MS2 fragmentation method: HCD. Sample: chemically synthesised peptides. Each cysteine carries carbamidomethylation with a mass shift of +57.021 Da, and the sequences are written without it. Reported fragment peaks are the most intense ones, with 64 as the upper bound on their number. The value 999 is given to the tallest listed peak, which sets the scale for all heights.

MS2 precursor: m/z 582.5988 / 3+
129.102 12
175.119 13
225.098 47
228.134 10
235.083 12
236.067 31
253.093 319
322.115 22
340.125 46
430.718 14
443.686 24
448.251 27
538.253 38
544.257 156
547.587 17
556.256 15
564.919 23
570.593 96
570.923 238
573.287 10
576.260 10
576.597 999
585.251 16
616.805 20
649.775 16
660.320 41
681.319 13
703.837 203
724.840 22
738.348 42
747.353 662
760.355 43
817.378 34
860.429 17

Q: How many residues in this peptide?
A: The peptide has 15 residues.

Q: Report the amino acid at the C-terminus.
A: Arginine (R)

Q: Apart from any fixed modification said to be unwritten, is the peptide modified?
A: Modifications to report: none.

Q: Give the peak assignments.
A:
175.119	y_1
225.098	a_2
235.083	b_2-H2O
253.093	b_2
322.115	b_3-H2O
340.125	b_3
430.718	y_7^2
443.686	b_8^2
448.251	y_4
544.257	y_14^3
573.287	y_9^2
576.597	precursor-H2O^3
585.251	b_10^2
616.805	y_10^2
649.775	b_11^2
660.320	y_11^2
703.837	y_12^2
738.348	y_13-H2O^2
747.353	y_13^2
860.429	y_7

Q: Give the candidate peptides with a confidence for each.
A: DHSSSSREPWESVSR
ID confidence: 0.99